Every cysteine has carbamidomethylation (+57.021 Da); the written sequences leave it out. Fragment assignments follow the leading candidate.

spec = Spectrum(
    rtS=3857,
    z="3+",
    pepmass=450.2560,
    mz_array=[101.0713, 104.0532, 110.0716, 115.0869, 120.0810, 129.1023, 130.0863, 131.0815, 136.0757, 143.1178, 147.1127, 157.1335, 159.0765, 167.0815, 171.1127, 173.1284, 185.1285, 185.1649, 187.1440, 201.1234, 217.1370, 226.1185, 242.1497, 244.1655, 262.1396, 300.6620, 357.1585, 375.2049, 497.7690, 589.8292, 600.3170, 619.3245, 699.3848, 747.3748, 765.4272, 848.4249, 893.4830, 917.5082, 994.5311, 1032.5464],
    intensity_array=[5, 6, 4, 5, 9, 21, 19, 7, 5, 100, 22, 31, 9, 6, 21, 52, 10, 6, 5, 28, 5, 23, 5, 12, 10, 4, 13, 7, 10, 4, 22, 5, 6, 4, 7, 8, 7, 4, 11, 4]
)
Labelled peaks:
147.1127  y_1
262.1396  y_2
765.4272  y_6
893.4830  y_7
994.5311  y_8
497.7690  y_8(2+)
589.8292  y_10(2+)
171.1127  b_2
242.1497  b_3
129.1023  y_1-H2O
130.0863  y_1-NH3
143.1178  a_2
157.1335  internal IA-CO
185.1285  internal IA
101.0713  imm(Q)
136.0757  imm(Y)
Candidates, best first:
  GIALTQARYLDK - 99%
Mods: none
Elemental formula: C60H101N17O18
Calculated mass: 1347.7510 Da
Share of listed intensity explained: 53%
Bond coverage: 7 of 11
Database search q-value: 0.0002
Observed mass: 1347.746 Da

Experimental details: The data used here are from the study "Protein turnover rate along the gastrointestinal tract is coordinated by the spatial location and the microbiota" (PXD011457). The analysed material came from Mus musculus. The sample: fraction: SAX fraction pH 11. Digestion was done with trypsin. Method used for fragmentation: HCD.